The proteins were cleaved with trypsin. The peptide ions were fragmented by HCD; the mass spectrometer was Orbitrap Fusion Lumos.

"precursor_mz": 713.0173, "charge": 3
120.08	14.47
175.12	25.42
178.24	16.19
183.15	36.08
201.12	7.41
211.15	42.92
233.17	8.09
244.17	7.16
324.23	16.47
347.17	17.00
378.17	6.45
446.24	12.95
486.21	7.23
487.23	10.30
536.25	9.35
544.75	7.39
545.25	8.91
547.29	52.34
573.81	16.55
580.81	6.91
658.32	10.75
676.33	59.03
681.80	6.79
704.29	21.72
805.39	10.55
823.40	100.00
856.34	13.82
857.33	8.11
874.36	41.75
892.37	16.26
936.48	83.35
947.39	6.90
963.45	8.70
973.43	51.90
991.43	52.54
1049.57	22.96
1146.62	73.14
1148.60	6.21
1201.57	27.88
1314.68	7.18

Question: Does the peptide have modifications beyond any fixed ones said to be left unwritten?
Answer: Yes. Present: carbamidomethylation on C6.

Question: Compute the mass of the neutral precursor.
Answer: 2136.030 Da, found by subtracting 1.00728 from the m/z and multiplying the difference by 3.

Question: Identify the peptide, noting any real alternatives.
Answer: SYVHGC(cam)STVPLLFETVGDR - 99%

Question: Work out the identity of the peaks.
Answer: 175.12 [y1], 347.17 [y3], 446.24 [y4], 547.29 [y5], 676.33 [y6], 823.40 [y7], 936.48 [y8], 1049.57 [y9], 1146.62 [y10], 573.81 [y10++], 704.29 [b6], 892.37 [b8], 991.43 [b9], 544.75 [b10++], 1201.57 [b11], 658.32 [y6-H2O], 805.39 [y7-H2O], 874.36 [b8-H2O], 973.43 [b9-H2O], 183.15 [PL-CO internal], 201.12 [TV internal], 211.15 [PL internal], 324.23 [PLL internal], 120.08 [immonium F], 545.25 [b10++ iso1]

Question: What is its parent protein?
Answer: Medium-chain acyl-CoA ligase ACSF2, mitochondrial (acs-1, Q9UAV8), residues 53 to 71.

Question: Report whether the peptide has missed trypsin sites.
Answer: Zero missed sites.

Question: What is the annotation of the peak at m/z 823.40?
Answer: mz=823.40; ion=y7; description=the last 7 residues (FETVGDR), charge 1+

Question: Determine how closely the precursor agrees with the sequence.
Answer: With a calculated m/z of 713.0176, the error comes to -0.4 ppm.